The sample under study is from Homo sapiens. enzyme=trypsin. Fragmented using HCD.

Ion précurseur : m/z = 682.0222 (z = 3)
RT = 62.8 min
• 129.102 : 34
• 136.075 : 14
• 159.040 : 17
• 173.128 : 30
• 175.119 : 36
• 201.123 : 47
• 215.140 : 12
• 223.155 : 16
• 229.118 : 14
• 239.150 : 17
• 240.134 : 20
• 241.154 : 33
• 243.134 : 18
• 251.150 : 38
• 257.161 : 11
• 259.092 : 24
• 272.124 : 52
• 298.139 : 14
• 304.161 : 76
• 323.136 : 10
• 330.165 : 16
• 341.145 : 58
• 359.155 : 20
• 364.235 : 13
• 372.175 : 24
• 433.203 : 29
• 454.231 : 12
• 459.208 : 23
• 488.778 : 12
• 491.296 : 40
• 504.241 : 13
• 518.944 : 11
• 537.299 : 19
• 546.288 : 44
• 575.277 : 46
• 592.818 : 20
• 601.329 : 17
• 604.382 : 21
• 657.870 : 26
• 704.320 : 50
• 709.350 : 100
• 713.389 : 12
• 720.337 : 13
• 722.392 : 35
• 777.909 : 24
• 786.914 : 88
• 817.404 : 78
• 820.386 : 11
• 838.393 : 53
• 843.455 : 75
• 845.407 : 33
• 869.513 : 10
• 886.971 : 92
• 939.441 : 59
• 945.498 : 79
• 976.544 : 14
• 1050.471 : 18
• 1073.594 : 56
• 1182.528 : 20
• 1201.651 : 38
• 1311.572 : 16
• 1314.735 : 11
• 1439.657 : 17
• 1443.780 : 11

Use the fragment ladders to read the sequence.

Precursor m/z 682.0222 at 3+ works out to 2043.045 Da neutral mass.

y ions, from the C-terminus, starting at water plus a proton (19.018):
y1 175.119: +156.101 = R
y2 304.161: +129.042 = E
y3 433.203: +129.042 = E
y4 504.241: +71.038 = A
y5 575.277: +71.036 = A
y6 704.320: +129.043 = E
y7 817.404: +113.084 = L/I
y8 945.498: +128.094 = K
y9 1073.594: +128.096 = K
y10 1201.651: +128.057 = Q
y11 1314.735: +113.084 = L/I
y12 1443.780: +129.045 = E
From the final y ion to the full peptide (MH+): 600.27 = an unassigned stretch

Reading from the N-terminal end, the b series starts at a proton (1.007):
b1 159.040: +158.033 = D with the terminal +43.01
b2 272.124: +113.084 = L/I
b3 359.155: +87.031 = S

Across the two ladders, b 359.155 to the complement of y 1443.780: 242.12 = perhaps E + L/I, or K + N (order unknown)

What the steps support is (carb)-DLS[gap 242.12]ELQKKLEAAEER; they leave the rest open. I and L are not distinguished.

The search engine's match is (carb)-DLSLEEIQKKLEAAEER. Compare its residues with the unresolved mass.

- LE: calculated 242.127, observed 242.12
Its calculated mass is 2043.048 Da, and the precursor gives 2043.045.

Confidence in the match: 99%
Labelled peaks: 175.119: y1+, 304.161: y2+, 433.203: y3+, 504.241: y4+, 575.277: y5+, 704.320: y6+, 817.404: y7+, 945.498: y8+, 1073.594: y9+, 537.299: y9++, 1201.651: y10+, 601.329: y10++, 1314.735: y11+, 657.870: y11++, 1443.780: y12+, 722.392: y12++, 786.914: y13++, 843.455: y14++, 886.971: y15++, 159.040: b1+, 272.124: b2+, 359.155: b3+, 592.818: y10-NH3++, 713.389: y12-H2O++, 777.909: y13-H2O++, 341.145: b3-H2O+, 454.231: b4-H2O+, 173.128: internal-LS-CO, 201.123: internal-LS, 215.140: internal-LE-CO, 243.134: internal-LE, 257.161: internal-QK, 259.092: internal-EE, 330.165: internal-SLE, 372.175: internal-LEE, 459.208: internal-SLEE